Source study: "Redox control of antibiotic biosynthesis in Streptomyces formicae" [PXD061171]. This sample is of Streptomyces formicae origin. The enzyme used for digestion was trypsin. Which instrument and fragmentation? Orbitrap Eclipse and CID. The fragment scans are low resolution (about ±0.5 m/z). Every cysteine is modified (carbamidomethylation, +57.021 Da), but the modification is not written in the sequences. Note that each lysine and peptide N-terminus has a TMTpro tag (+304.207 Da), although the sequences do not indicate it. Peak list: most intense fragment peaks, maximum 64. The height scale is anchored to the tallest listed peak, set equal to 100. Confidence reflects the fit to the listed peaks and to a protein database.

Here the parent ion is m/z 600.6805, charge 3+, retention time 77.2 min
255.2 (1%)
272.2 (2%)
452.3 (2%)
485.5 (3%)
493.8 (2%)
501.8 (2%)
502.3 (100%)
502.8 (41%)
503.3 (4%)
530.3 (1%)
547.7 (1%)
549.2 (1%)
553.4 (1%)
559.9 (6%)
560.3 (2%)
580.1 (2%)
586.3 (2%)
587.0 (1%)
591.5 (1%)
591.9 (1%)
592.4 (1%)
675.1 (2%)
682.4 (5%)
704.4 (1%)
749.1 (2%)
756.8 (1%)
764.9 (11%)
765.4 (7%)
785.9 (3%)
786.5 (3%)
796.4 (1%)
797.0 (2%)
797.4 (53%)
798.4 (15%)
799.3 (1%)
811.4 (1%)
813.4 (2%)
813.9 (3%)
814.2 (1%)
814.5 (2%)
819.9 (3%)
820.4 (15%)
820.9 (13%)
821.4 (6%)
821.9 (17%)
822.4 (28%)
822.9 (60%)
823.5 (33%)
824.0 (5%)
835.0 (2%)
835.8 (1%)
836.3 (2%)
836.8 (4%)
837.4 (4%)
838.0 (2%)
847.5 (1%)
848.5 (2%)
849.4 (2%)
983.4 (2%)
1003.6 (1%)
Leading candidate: FTEDWLKPR (0.99)
Mods: only the fixed ones
Elemental formula: C72[13C]14H132N16[15N]4O21
Precursor mass error: -1.7 ppm
Explained intensity: 39%
Bonds covered: 3 of 8
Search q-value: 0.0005
Protein match: exo-alpha-sialidase (KY5_6912c, A0A291QJD6)
Position in protein: 394-402
Organism: Streptomyces formicae
Neutral mass: 1799.020 Da
Order taken from the database: F1-E3, W5-K7, P8-R9
Assignments: 272.2 = y2; 502.3 = y5^2; 559.9 = y6^2; 682.4 = b3; 764.9 = b7^2; 797.4 = b4; 798.4 = b4 M+1